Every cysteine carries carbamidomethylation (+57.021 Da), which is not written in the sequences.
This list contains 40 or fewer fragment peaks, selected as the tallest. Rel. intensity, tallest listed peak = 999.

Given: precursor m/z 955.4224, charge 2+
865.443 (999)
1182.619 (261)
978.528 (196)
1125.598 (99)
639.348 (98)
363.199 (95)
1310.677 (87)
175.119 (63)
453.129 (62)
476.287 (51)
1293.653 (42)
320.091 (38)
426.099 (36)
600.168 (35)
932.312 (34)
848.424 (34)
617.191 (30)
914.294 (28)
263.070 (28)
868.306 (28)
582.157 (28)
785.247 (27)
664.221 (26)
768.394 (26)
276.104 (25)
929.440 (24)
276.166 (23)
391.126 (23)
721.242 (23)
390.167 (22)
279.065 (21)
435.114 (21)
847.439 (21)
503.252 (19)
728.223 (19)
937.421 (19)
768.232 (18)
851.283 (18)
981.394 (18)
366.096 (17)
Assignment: SSM(+31.99)DM(+15.99)QGFIPEYLSTR
Match probability: 85%
Close rivals: another sequence or form [15%]
PTMs: dioxidation on M3 and oxidation on M5
Molecular formula: C80H124N20O30S2
Precursor mass error: +3.6 ppm
Cleavages seen: 12 of 15
Neutral mass: 1908.830 Da
Order not shown by the fragments: S1-D4
Ions assigned:
y1 175.119
int DM(+15.99) 263.070
int M(+15.99)Q 276.104
y2 276.166
int M(+31.99)D 279.065
b3-H2O 320.091
y3 363.199
int SM(+31.99)D 366.096
int PEY 390.167
int DM(+15.99)Q 391.126
int M(+31.99)DM(+15.99) 426.099
b4 453.129
y4 476.287
int IPEY 503.252
b5-H2O 582.157
b5 600.168
y5 639.348
b6-CH4SO 664.221
b6 728.223
y6 768.394
b7 785.247
y7-H2O 847.439
y7-NH3 848.424
y7 865.443
b8 932.312
y8 978.528
b9-CH4SO 981.394
y9 1125.598
y10 1182.619
y11-NH3 1293.653
y11 1310.677

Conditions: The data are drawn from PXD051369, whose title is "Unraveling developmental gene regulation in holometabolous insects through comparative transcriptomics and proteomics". The analysed material came from Bombyx mori. The digest was prepared with trypsin. The instrument in this experiment was Orbitrap Exploris 480; ions were fragmented by HCD.